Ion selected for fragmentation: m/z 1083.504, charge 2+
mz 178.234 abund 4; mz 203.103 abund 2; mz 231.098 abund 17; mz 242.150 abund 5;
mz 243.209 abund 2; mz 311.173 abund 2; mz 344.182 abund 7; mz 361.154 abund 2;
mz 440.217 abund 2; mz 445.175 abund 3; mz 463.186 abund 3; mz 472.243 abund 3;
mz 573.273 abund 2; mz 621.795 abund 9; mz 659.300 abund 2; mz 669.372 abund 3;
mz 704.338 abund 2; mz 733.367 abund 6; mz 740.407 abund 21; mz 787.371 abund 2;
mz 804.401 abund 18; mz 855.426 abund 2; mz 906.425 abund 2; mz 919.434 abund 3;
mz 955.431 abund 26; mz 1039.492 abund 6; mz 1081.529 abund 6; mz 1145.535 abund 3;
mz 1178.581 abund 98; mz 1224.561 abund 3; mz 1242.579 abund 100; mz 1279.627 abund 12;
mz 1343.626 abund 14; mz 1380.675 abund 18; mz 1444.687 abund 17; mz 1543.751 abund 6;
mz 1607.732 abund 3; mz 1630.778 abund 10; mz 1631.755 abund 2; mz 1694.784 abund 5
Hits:
1) TEIQSYTTPPEDAPSGM(ox)VAR (99%)
PTMs: oxidation on M17 | Molecular formula: C91H144N24O35S | Calculated monoisotopic mass: 2164.9947 Da | Share of listed intensity explained: 88% | Bond coverage: 11 of 19 | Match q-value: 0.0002 | Precursor neutral mass: 2164.993 Da
Identified fragments:
y7: 733.367
y8: 804.401
y9: 919.434
y11: 1145.535
y11++: 573.273
y12: 1242.579
y12++: 621.795
y13: 1343.626
y14: 1444.687
y15: 1607.732
y16: 1694.784
b2: 231.098
b3: 344.182
b4: 472.243
y7-CH4SO: 669.372
y8-CH4SO: 740.407
y8-NH3: 787.371
y11-CH4SO: 1081.529
y12-CH4SO: 1178.581
y12-H2O: 1224.561
y13-CH4SO: 1279.627
y14-CH4SO: 1380.675
y15-CH4SO: 1543.751
y16-CH4SO: 1630.778
b6-H2O: 704.338
b8-H2O: 906.425
a2: 203.103
int(IQ): 242.150

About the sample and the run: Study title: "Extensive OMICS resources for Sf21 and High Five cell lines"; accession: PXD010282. Species listed for the study: Spodoptera frugiperda and Trichoplusia ni. Sample conditions: strain: High Five; material: cells; extract: tryptic peptides, high pH reversed-phase prefractionated; method: MaxQuant Andromeda peak list, HCD FTMS. The peptides come from proteins digested with trypsin. Fragments with a clear isotope pattern were recalculated as singly charged ions.